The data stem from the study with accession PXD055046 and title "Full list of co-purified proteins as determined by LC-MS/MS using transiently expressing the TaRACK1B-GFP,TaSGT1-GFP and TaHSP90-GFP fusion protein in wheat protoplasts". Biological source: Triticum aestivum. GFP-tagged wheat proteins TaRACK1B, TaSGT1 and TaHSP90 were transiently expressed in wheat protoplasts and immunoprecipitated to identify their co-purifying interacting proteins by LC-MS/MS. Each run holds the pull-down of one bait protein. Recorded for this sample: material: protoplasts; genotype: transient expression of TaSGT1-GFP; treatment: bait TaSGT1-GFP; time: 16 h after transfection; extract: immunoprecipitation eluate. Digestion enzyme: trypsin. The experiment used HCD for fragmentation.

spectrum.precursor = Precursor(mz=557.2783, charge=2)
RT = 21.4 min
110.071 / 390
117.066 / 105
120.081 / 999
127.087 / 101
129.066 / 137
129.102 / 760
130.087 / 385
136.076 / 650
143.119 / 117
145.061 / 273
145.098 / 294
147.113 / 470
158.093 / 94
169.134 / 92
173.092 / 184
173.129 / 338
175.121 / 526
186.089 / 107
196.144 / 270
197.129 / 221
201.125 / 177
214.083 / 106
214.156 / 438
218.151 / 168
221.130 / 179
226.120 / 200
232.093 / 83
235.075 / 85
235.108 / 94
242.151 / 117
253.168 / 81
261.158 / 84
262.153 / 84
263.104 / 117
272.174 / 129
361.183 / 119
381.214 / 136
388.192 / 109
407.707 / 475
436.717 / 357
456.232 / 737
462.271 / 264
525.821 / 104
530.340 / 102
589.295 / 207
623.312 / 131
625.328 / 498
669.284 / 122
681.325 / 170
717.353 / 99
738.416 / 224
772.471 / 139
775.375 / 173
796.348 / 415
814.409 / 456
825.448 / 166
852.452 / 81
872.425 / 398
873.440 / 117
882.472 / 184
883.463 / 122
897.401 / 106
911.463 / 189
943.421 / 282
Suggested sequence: SGSGSLYTVSR
Confidence: secure
Close rivals: nothing close
Modified residues: none
Formula: C46H76N14O18
Share of listed intensity explained: 21%
Backbone bonds with an ion: 8 of 10
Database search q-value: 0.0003
Order taken from the database: S1-G2, T8-V9
Ion assignments:
117.066 → a2
136.076 → immonium Y
145.061 → b2
158.093 → y1-NH3
175.121 → y1
214.083 → b3-H2O
232.093 → b3
262.153 → y2
462.271 → y4
625.328 → y5
738.416 → y6
825.448 → y7
882.472 → y8
Probable second peptide in the scan: ATFDNADYAK (2+), giving y1 147.113, b2 173.092, y2 218.151, y3 381.214, y6 681.325, y7 796.348, y8 943.421